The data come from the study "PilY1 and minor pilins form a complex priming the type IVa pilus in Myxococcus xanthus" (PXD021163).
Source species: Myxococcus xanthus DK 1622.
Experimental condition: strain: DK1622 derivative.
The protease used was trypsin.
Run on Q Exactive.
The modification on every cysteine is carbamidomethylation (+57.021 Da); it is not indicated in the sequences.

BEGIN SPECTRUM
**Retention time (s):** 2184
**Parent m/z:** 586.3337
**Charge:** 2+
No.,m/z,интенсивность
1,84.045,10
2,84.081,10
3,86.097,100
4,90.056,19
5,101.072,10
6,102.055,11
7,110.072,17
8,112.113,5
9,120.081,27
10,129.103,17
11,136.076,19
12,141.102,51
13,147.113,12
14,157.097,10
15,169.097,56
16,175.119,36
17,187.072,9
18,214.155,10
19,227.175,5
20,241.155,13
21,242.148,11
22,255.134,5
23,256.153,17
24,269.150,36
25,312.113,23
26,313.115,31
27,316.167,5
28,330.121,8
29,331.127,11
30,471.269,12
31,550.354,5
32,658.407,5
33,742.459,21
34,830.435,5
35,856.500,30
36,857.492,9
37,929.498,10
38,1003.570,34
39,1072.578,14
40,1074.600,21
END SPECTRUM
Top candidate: PAFNGGQLVIR (prob. 0.99)
PTMs: none; Molecular formula: C53H86N16O14; Explained intensity: 56%; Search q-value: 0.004; Taxon: Myxococcus xanthus; Order taken from the database: G5-I10
Ions assigned: 84.045 = imm(Q-17), 86.097 = imm(L/I), 101.072 = imm(Q), 120.081 = imm(F), 141.102 = a2, 169.097 = b2, 175.119 = y1, 214.155 = internal QL-28, 242.148 = internal QL, 316.167 = b3, 742.459 = y7, 856.500 = y8, 1003.570 = y9, 1074.600 = y10